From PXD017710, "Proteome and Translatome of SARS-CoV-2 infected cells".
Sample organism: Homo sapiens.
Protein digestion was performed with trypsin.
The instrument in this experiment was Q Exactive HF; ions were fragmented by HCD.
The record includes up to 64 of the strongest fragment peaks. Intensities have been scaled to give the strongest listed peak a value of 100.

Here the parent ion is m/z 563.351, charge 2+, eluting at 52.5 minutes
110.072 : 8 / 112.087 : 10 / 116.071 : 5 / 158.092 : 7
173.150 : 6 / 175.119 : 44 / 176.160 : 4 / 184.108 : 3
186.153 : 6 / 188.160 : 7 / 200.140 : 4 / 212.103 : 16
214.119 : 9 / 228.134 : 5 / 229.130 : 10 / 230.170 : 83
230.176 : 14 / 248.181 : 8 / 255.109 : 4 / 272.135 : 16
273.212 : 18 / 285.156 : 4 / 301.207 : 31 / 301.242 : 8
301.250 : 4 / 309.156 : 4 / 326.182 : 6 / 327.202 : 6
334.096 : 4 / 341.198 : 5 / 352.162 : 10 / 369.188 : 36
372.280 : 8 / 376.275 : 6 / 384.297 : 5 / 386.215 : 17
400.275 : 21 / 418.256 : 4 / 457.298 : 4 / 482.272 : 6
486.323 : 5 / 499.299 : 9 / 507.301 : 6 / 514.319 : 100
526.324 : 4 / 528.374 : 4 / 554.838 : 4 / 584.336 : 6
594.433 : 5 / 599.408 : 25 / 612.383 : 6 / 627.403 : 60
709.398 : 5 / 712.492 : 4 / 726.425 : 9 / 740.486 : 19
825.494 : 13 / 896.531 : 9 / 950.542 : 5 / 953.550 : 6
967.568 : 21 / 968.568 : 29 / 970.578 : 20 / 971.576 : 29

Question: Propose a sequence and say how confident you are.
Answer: [TMT6plex]-AVNILPNR
Confidence: secure
Not ruled out: n/a

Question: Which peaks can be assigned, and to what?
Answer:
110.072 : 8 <?> / 112.087 : 10 <immonium R-NH3> / 116.071 : 5 <?> / 158.092 : 7 <y1-NH3>
173.150 : 6 <?> / 175.119 : 44 <y1> / 176.160 : 4 <?> / 184.108 : 3 <internal PN-CO>
186.153 : 6 <?> / 188.160 : 7 <?> / 200.140 : 4 <internal NI-CO> / 212.103 : 16 <internal PN>
214.119 : 9 <internal VN> / 228.134 : 5 <internal NI> / 229.130 : 10 <?> / 230.170 : 83 <intact tag>
230.176 : 14 <?> / 248.181 : 8 <?> / 255.109 : 4 <?> / 272.135 : 16 <y2-NH3>
273.212 : 18 <a1> / 285.156 : 4 <?> / 301.207 : 31 <b1> / 301.242 : 8 <?>
301.250 : 4 <?> / 309.156 : 4 <?> / 326.182 : 6 <?> / 327.202 : 6 <internal VNI>
334.096 : 4 <?> / 341.198 : 5 <?> / 352.162 : 10 <?> / 369.188 : 36 <y3-NH3>
372.280 : 8 <a2> / 376.275 : 6 <?> / 384.297 : 5 <?> / 386.215 : 17 <y3>
400.275 : 21 <b2> / 418.256 : 4 <?> / 457.298 : 4 <?> / 482.272 : 6 <y4-NH3>
486.323 : 5 <a3> / 499.299 : 9 <y4> / 507.301 : 6 <?> / 514.319 : 100 <b3>
526.324 : 4 <?> / 528.374 : 4 <?> / 554.838 : 4 <precursor-NH3(2+)> / 584.336 : 6 <?>
594.433 : 5 <?> / 599.408 : 25 <a4> / 612.383 : 6 <y5> / 627.403 : 60 <b4>
709.398 : 5 <y6-NH3> / 712.492 : 4 <a5> / 726.425 : 9 <y6> / 740.486 : 19 <b5>
825.494 : 13 <y7> / 896.531 : 9 <?> / 950.542 : 5 <?> / 953.550 : 6 <?>
967.568 : 21 <?> / 968.568 : 29 <?> / 970.578 : 20 <?> / 971.576 : 29 <?>

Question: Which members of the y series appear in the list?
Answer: y1, y3, y4, y5, y6 and y7.

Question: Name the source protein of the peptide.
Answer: WD repeat-containing protein 55 (WDR55, Q9H6Y2), residues 278 to 285.